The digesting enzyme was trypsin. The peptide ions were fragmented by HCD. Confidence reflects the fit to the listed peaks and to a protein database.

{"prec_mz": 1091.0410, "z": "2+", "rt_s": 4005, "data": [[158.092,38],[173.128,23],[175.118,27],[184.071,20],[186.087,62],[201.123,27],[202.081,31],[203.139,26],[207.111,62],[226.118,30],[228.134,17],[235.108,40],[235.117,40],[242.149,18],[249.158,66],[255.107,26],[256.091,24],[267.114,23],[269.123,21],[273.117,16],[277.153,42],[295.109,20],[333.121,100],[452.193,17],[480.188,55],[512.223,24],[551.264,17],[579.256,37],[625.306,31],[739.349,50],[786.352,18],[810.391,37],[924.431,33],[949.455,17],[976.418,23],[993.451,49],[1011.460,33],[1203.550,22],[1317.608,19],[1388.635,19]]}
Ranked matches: {"NAM[+15.9949]FVPHYNLNANSIIYAL": "50%", "NAM[+15.9949]FVPHYNLNANSILYAL": "50%"}
I/L variants: identical fragment masses.
Observed mass: 2180.067 Da
Fragment ions (first sequence):
mz,ion
158.09,a(2)
186.09,b(2)
203.14,y(2)
255.11,int(ANS-H2O)
269.12,b(3)-CH4SO
273.12,int(ANS)
333.12,b(3)
452.19,a(4)
480.19,b(4)
512.22,int(PHYN)
551.26,a(5)
579.26,b(5)
625.31,int(PHYNL)
739.35,int(PHYNLN)
786.35,b(14)-H2O^2
976.42,b(8)
1203.55,b(10)
1317.61,b(11)
1388.64,b(12)